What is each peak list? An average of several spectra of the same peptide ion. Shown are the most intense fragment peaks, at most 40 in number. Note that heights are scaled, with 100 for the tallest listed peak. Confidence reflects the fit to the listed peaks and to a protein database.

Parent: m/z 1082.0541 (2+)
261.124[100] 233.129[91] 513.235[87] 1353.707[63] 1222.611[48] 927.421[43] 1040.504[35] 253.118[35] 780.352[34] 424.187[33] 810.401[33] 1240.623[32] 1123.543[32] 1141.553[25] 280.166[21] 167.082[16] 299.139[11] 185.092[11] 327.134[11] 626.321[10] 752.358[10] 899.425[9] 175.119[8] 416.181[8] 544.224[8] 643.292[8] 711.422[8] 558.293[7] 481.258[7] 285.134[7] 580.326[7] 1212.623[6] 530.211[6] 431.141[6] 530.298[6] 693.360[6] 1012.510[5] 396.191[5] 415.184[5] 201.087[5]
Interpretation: IDDAEVHFLTVIPSLPYYA, near certain, 99%
Modifications: none; Elemental formula: C103H151N21O30; Backbone bonds with an ion: 13 of 18; Organism: Escherichia coli; Stretches of unproven order: I1-A4, P13-S14, Y18-A19
Assigned peaks:
261.124[100](internal-PY) 233.129[91](internal-PY-CO) 513.235[87](y4) 1353.707[63](b12) 1222.611[48](b11-H2O) 927.421[43](b8) 1040.504[35](b9) 253.118[35](y2) 780.352[34](b7) 424.187[33](internal-PYY) 810.401[33](y7) 1240.623[32](b11) 1123.543[32](b10-H2O) 1141.553[25](b10) 280.166[21](?) 167.082[16](internal-PS-H2O) 299.139[11](internal-YY-CO) 185.092[11](internal-PS) 327.134[11](internal-YY) 626.321[10](y5) 752.358[10](a7) 899.425[9](a8) 175.119[8](?) 416.181[8](y3) 544.224[8](b5) 643.292[8](b6) 711.422[8](?) 558.293[7](internal-PSLPY) 481.258[7](?) 285.134[7](internal-HF) 580.326[7](?) 1212.623[6](a11) 530.211[6](?) 431.141[6](internal-DDAE) 530.298[6](?) 693.360[6](?) 1012.510[5](a9) 396.191[5](?) 415.184[5](b4) 201.087[5](internal-AE)

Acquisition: The biological material was derived from Escherichia coli. Fragmented using HCD.